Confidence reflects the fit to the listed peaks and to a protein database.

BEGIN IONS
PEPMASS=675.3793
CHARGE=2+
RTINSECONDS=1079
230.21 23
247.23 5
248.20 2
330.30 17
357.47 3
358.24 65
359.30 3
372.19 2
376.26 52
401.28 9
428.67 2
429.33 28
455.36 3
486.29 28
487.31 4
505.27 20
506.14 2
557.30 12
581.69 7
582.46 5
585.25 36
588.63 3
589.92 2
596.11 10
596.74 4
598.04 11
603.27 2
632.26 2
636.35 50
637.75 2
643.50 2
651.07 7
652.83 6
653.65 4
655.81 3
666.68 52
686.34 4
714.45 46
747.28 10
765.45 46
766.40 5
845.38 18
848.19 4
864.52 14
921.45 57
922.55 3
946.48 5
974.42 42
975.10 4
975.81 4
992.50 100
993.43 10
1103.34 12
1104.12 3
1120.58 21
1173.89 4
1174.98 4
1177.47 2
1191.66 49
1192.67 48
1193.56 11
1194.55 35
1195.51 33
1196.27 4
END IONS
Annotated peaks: [(992.50, "y7"), (358.24, "b1"), (921.45, "y6"), (376.26, "y1"), (666.68, "prec-18^2"), (636.35, "y3"), (765.45, "y4"), (714.45, "b5"), (974.42, "b7"), (585.25, "b4"), (486.29, "b3"), (429.33, "b2"), (505.27, "y2"), (845.38, "b6"), (330.30, "a1"), (864.52, "y5"), (557.30, "a4"), (747.28, "y4-18"), (993.43, "y7 M+1"), (401.28, "a2"), (766.40, "y4 M+1"), (946.48, "a7"), (922.55, "y6 M+1"), (506.14, "y2 M+1")]
Sequence: (+229.16)-QAGVEMEK(+229.16) [almost certain, 99%]
Mods: a TMT 6/10/11-plex tag on the N-terminus and a TMT 6/10/11-plex tag on K8
Precursor error: +1.0 ppm
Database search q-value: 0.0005

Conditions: Species in the dataset: Homo sapiens and Mus musculus. Proteins were proteolysed with trypsin. MS/MS fragmentation: CID. Expect fragment mass errors of up to 0.5 m/z.